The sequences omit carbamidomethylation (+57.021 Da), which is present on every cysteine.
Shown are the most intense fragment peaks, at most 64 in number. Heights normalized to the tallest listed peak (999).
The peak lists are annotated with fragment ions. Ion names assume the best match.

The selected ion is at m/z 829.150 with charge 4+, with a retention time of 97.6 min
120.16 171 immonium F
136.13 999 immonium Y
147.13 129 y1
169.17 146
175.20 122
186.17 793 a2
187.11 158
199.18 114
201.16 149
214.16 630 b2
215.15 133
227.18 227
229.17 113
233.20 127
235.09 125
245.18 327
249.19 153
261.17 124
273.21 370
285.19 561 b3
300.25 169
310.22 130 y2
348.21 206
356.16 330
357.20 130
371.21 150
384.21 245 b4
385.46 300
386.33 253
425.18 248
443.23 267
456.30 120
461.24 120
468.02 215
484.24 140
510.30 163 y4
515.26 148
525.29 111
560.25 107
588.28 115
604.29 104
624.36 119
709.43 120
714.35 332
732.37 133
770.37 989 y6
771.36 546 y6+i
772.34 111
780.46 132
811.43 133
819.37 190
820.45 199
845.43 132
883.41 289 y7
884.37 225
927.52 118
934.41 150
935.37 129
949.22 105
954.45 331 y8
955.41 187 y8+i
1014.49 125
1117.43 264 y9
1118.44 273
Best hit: NVAVFDTAFHQTM(+15.99)PEESYLYALPYSLYK (0.90)
Formula: C155H221N33O46S | Matched intensity: 43% | Cleavages seen: 10 of 27 | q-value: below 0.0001 | Observed mass: 3312.571 Da

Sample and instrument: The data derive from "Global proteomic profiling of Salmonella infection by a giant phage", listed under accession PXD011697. Sample from Salmonella phage SPN3US. Sample details: material: cells; medium: M9CA medium with glucose. The protease here was trypsin. Instrument used: Orbitrap Fusion Lumos. Fragment tolerance: 0.5 m/z.